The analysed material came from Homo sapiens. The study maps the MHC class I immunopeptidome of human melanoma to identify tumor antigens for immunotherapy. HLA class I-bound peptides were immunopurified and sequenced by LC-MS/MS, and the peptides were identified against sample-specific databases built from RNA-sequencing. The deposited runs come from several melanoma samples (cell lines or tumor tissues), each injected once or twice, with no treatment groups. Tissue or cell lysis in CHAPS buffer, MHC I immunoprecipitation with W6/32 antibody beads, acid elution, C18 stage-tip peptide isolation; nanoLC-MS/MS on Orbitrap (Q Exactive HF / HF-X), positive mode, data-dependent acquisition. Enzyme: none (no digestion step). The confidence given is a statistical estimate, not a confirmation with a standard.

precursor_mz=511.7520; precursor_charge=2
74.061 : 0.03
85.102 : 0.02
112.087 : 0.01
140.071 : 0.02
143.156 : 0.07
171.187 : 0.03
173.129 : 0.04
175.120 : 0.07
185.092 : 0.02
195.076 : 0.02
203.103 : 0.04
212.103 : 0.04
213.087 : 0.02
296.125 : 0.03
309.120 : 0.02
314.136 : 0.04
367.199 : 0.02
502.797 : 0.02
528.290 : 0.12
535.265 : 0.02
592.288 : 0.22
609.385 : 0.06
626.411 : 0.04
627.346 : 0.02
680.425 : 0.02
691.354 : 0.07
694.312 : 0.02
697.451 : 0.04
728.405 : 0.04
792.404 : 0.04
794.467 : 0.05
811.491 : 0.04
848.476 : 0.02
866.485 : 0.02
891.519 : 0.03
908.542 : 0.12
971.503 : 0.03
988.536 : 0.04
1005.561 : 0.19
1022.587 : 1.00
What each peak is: 74.061 (immonium T); 112.087 (immonium R-NH3); 175.120 (y1); 203.103 (a2); 213.087 (b2-H2O); 314.136 (b3-H2O); 528.290 (y5-CH4SO); 535.265 (y4); 592.288 (y5); 691.354 (y6); 728.405 (y7-CH4SO); 792.404 (y7)
Leading candidate: ETTVGNM(ox)VR (99%)
Mods: oxidation on M7
Formula: C40H71N13O16S
Cleavages seen: 5 of 8
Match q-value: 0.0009
Residues whose order the peaks leave open: E1-T2, N6-V8